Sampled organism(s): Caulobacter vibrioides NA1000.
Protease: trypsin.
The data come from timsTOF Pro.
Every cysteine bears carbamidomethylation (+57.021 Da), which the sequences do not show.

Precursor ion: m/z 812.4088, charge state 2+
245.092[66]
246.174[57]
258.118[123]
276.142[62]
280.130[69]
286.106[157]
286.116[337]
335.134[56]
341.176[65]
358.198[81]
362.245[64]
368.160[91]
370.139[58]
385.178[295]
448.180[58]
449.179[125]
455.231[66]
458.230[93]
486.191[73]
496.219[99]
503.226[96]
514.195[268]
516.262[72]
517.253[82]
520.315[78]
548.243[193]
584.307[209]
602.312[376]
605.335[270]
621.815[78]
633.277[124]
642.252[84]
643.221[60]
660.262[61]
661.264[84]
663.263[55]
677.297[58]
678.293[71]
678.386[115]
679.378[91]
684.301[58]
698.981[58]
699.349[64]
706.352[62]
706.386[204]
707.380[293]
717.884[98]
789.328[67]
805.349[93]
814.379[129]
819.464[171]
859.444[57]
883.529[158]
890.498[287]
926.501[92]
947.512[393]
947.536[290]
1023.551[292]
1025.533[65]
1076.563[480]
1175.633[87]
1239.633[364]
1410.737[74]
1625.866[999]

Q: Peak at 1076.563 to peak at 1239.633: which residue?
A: gap=163.070; residue=tyrosine (Y); residue mass=163.063

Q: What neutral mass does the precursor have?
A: Evaluating 2 × (m/z − 1.00728) gives 1622.803 Da.

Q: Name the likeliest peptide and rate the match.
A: GNNVYEGAITPM(+15.99)TLK (prob. 99%)

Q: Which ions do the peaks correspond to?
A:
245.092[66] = ?
246.174[57] = ?
258.118[123] = a3
276.142[62] = ?
280.130[69] = ?
286.106[157] = ?
286.116[337] = b3
335.134[56] = ?
341.176[65] = ?
358.198[81] = ?
362.245[64] = ?
368.160[91] = b4-NH3
370.139[58] = ?
385.178[295] = b4
448.180[58] = ?
449.179[125] = ?
455.231[66] = ?
458.230[93] = ?
486.191[73] = ?
496.219[99] = ?
503.226[96] = ?
514.195[268] = ?
516.262[72] = ?
517.253[82] = ?
520.315[78] = ?
548.243[193] = b5
584.307[209] = ?
602.312[376] = ?
605.335[270] = y5
621.815[78] = ?
633.277[124] = ?
642.252[84] = ?
643.221[60] = ?
660.262[61] = b6-NH3
661.264[84] = ?
663.263[55] = ?
677.297[58] = b6
678.293[71] = ?
678.386[115] = ?
679.378[91] = ?
684.301[58] = ?
698.981[58] = ?
699.349[64] = ?
706.352[62] = ?
706.386[204] = y6
707.380[293] = ?
717.884[98] = ?
789.328[67] = ?
805.349[93] = b8
814.379[129] = ?
819.464[171] = y7
859.444[57] = ?
883.529[158] = y9-CH4SO
890.498[287] = y8
926.501[92] = ?
947.512[393] = y9
947.536[290] = ?
1023.551[292] = ?
1025.533[65] = ?
1076.563[480] = y10
1175.633[87] = y11-CH4SO
1239.633[364] = y11
1410.737[74] = ?
1625.866[999] = ?
Likely interfering peptide: SKADTVPFTPYATVK/2 at m/z 812.93, with 602.312 = b6, 678.386 = y6, 926.501 = y8, 1023.551 = y9